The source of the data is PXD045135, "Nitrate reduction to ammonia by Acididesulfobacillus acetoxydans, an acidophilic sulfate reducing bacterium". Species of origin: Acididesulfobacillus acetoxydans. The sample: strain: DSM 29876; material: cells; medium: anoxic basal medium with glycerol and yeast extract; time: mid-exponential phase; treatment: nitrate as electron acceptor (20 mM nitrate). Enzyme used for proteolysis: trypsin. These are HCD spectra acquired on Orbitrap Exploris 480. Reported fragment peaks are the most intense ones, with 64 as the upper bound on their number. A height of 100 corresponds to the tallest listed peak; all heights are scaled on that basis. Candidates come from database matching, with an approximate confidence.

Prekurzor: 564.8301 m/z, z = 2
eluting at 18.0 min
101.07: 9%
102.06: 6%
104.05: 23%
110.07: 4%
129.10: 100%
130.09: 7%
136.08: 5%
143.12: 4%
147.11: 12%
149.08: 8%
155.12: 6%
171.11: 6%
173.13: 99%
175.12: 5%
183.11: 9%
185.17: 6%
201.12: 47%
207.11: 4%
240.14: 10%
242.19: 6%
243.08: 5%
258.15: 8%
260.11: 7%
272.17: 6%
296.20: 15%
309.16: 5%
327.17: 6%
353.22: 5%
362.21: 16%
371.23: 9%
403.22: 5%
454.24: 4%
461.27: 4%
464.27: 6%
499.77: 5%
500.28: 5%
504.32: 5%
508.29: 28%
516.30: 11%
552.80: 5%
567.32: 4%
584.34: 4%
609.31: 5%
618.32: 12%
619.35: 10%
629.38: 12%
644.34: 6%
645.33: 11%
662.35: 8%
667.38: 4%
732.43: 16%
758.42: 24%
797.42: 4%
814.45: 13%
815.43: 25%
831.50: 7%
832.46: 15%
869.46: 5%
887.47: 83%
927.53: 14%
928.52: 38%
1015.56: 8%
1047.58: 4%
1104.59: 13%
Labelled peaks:
m/z 175.12: y1
m/z 272.17: y2
m/z 403.22: y3
m/z 516.30: y4
m/z 629.38: y5
m/z 758.42: y6
m/z 887.47: y7
m/z 1015.56: y8
m/z 508.29: y8++
m/z 242.19: b2
m/z 371.23: b3
m/z 869.46: y7-H2O
m/z 499.77: y8-NH3++
m/z 353.22: b3-H2O
m/z 102.06: imm. E
m/z 104.05: imm. M
Interpretation: IKEELLMPR (99%)
Chemical formula: C50H89N13O14S
Matched intensity: 28%
Bond coverage: 8 of 8
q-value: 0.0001
Protein match: Glucosamine-6-phosphate isomerase/6-phosphogluconolactonase (DEACI_1403, A0A8S0X4F7)
Residues: 117-125
Neutral mass: 1127.646 Da
Looks chimeric with: MQTVMGSEVLDQKTK, 3+, precursor 565.62. Ions: y1 147.11, b2 260.11, y4 504.32, y5 619.35, y7 831.50, y9 1047.58, y10 1104.59